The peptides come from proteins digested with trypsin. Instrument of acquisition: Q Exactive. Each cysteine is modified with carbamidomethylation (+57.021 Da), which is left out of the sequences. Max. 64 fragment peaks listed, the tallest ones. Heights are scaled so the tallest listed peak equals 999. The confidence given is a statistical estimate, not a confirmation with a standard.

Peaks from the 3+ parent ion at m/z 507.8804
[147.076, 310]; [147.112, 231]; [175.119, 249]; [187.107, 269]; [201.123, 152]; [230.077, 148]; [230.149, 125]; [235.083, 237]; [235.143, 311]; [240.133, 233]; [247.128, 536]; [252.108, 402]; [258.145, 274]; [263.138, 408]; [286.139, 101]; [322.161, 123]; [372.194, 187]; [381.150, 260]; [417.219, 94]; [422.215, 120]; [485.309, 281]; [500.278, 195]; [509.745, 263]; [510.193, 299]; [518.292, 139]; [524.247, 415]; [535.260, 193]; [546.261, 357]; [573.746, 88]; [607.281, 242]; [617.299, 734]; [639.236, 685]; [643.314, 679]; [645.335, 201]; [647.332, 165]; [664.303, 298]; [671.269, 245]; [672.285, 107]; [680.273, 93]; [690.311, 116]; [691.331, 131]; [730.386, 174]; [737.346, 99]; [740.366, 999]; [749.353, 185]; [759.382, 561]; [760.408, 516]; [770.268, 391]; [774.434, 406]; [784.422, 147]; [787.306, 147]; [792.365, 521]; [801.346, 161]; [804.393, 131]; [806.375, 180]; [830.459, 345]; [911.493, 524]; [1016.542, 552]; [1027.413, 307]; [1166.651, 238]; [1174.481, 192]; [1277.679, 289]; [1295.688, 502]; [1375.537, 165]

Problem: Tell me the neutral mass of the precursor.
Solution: 1520.619 Da, i.e. (m/z − 1.00728) × 3.

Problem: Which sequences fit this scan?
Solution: NHEEEMKEFSNQ
How sure: confident, 99%

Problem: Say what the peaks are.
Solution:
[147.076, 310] y1; [147.112, 231] ?; [175.119, 249] ?; [187.107, 269] ?; [201.123, 152] ?; [230.077, 148] ?; [230.149, 125] ?; [235.083, 237] b2-NH3; [235.143, 311] ?; [240.133, 233] ?; [247.128, 536] ?; [252.108, 402] b2; [258.145, 274] ?; [263.138, 408] ?; [286.139, 101] ?; [322.161, 123] ?; [372.194, 187] ?; [381.150, 260] b3; [417.219, 94] ?; [422.215, 120] ?; [485.309, 281] ?; [500.278, 195] ?; [509.745, 263] ?; [510.193, 299] b4; [518.292, 139] ?; [524.247, 415] ?; [535.260, 193] ?; [546.261, 357] ?; [573.746, 88] ?; [607.281, 242] ?; [617.299, 734] ?; [639.236, 685] b5; [643.314, 679] ?; [645.335, 201] ?; [647.332, 165] ?; [664.303, 298] ?; [671.269, 245] ?; [672.285, 107] ?; [680.273, 93] ?; [690.311, 116] ?; [691.331, 131] ?; [730.386, 174] ?; [737.346, 99] ?; [740.366, 999] ?; [749.353, 185] ?; [759.382, 561] ?; [760.408, 516] ?; [770.268, 391] b6; [774.434, 406] ?; [784.422, 147] ?; [787.306, 147] ?; [792.365, 521] ?; [801.346, 161] ?; [804.393, 131] ?; [806.375, 180] ?; [830.459, 345] ?; [911.493, 524] ?; [1016.542, 552] ?; [1027.413, 307] b8; [1166.651, 238] ?; [1174.481, 192] b9; [1277.679, 289] ?; [1295.688, 502] ?; [1375.537, 165] ?